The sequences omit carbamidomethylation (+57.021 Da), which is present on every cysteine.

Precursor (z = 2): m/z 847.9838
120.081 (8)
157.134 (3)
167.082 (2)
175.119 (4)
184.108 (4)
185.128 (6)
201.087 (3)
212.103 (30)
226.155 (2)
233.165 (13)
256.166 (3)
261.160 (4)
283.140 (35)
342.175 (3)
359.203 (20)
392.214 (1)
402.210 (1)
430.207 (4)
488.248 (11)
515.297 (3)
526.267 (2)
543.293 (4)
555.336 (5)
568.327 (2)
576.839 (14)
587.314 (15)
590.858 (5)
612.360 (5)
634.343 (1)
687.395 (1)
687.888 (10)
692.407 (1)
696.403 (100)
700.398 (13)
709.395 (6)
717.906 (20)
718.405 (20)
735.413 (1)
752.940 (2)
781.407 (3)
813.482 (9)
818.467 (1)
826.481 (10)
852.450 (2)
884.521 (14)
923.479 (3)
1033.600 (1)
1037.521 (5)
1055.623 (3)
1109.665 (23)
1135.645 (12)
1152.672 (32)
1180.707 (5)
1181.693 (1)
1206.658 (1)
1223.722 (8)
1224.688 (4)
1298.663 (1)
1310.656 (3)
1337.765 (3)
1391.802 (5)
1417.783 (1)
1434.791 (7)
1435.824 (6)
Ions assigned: 175.12 is y1, 359.20 is y3, 488.25 is y4, 587.31 is y5, 700.40 is y6, 813.48 is y7, 884.52 is y8, 1055.62 is y9, 1152.67 is y10, 576.84 is y10^2, 612.36 is y11^2, 717.91 is y13^2, 261.16 is b2, 543.29 is b5, 342.18 is y3-NH3, 1135.65 is y10-NH3, 568.33 is y10-NH3^2, 1417.78 is y13-NH3, 709.40 is y13-NH3^2, 526.27 is b5-NH3, 233.17 is a2, 515.30 is a5, 157.13 is AL-CO internal, 184.11 is PN-CO internal, 185.13 is AL internal, 212.10 is PN internal, 283.14 is PNA internal, 120.08 is Imm-F, 718.41 is y13^2 13C
Proposed sequence: FLPNAPK[Carbamyl]ALIVEPSR, 99%
Modified residues: carbamylation on K7 | Matched intensity: 57% | Measured neutral mass: 1693.953 Da

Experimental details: Sample species: Homo sapiens. Recorded for this sample: strain: LoVo. The digesting enzyme was trypsin. The peptide ions were fragmented by HCD.